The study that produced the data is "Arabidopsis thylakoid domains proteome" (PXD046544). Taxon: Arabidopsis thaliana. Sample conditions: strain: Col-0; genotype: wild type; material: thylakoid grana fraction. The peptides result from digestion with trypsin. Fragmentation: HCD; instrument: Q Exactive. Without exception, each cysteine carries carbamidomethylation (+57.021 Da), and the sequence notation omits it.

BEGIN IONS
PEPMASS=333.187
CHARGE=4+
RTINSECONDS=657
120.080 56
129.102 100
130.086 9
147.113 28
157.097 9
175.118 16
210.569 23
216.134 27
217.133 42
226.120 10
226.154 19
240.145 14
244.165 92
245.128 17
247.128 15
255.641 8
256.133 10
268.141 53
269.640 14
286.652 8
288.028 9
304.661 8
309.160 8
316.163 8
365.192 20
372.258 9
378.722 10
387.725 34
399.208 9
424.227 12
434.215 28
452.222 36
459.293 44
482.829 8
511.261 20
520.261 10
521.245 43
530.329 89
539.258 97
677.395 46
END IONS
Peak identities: y1 +K at 147.113; y2 +P at 244.165; y3 +K at 372.258; y4 +S at 459.293; y5 +A at 530.329; y6 +F at 677.395; y7++ +P at 387.725; y1-H2O at 129.102; y1-NH3 at 130.086; y2-H2O at 226.154; y7-H2O++ at 378.722; b2-NH3 at 268.141; b3-NH3 at 365.192; b4-NH3 at 452.222; b4-H2O++ at 226.120; b5-NH3 at 539.258; b5-H2O++ at 269.640; int SK at 216.134; int PF-CO at 217.133; int PF at 245.128; int PFA at 316.163; Imm-F at 120.080
Candidates, best first:
1) QRPSSPFASKPK (high)
Theoretical neutral mass: 1328.7201 Da
Intensity explained: 77%
Observed mass: 1328.719 Da
Order not fixed by the main ion series: Q1-S5